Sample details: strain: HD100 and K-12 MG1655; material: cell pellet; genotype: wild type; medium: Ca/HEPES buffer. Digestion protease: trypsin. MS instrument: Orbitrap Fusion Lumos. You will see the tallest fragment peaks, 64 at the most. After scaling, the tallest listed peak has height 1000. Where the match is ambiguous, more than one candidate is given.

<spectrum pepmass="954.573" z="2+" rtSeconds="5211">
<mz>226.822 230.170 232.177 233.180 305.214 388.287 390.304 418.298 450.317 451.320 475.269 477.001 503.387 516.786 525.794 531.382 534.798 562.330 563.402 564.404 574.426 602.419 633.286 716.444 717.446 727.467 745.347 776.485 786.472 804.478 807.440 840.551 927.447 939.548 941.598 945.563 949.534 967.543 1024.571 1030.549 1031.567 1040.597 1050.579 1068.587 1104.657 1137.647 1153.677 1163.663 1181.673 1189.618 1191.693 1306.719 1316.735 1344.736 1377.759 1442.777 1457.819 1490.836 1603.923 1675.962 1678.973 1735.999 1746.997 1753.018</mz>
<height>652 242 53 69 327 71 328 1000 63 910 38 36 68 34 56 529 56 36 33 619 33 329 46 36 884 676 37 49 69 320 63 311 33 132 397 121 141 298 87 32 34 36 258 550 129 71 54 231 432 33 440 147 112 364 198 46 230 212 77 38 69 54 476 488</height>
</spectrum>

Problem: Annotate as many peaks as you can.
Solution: 305.214 [whole tag], 390.304 [a1], 418.298 [b1], 451.320 [y1], 503.387 [a2], 531.382 [b2], 564.404 [y2], 574.426 [a3], 602.419 [b3], 717.446 [b4], 727.467 [y3], 776.485 [a5], 786.472 [b5-H2O], 804.478 [b5], 840.551 [y4], 939.548 [a6], 941.598 [y5], 945.563 [precursor-H2O^2], 949.534 [b6-H2O], 967.543 [b6], 1040.597 [a7], 1050.579 [b7-H2O], 1068.587 [b7], 1104.657 [y6], 1153.677 [a8], 1163.663 [b8-H2O], 1181.673 [b8], 1191.693 [y7], 1306.719 [y8], 1316.735 [a9], 1344.736 [b9], 1377.759 [y9], 1457.819 [b10], 1490.836 [y10]

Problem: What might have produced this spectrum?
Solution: [+304.2071]-LLADSYTLYLK[+304.2071]
Certainty: 0.99
Other contenders: none close